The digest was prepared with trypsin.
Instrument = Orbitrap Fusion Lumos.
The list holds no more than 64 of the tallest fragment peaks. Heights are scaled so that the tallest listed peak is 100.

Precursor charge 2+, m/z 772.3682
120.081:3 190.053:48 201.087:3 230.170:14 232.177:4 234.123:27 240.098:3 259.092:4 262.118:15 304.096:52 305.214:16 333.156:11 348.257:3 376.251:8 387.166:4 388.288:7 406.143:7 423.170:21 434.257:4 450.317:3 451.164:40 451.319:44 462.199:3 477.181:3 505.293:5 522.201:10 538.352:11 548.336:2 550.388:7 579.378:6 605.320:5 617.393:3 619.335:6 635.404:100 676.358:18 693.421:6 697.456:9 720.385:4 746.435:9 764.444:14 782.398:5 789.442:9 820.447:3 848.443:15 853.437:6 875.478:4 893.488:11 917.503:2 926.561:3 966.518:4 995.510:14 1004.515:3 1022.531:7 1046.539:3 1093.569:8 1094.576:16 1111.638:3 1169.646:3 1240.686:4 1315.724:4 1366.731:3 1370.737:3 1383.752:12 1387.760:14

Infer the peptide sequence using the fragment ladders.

Precursor (2+) at m/z 772.3682: neutral mass 1542.722 Da.

In the y series, reading runs from the C-terminus and begins at water plus a proton (19.018):
y1 451.319: +432.301 = K(+304.21)
y2 538.352: +87.033 = S
y3 635.404: +97.052 = P
y4 764.444: +129.040 = E
y5 893.488: +129.044 = E
y6 1022.531: +129.043 = E
y7 1093.569: +71.038 = A
MH+ exceeds the last y ion by 450.16, corresponding to an unresolved gap

b ladder, starting at 1.007 for a proton, read from the N-terminus:
b1 190.053: +189.046 = M(+15.99) with the terminal +42.01
b2 304.096: +114.043 = N
b3 451.164: +147.068 = F
b4 522.201: +71.037 = A

The spectrum is assigned to [+42.0106]-M[+15.9949]NFAEEEPSK[+304.2071], calculated mass 1542.720 Da.

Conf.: very strong
Peak annotations:
451.319,y1
538.352,y2
635.404,y3
764.444,y4
893.488,y5
1022.531,y6
1093.569,y7
190.053,b1
304.096,b2
451.164,b3
522.201,b4
617.393,y3-H2O
746.435,y4-H2O
875.478,y5-H2O
1004.515,y6-H2O
240.098,b2-CH4SO
387.166,b3-CH4SO
423.170,a3
201.087,internal AE
234.123,internal NF-CO
259.092,internal EE
262.118,internal NF
333.156,internal NFA
462.199,internal NFAE
120.081,imm F
305.214,whole tag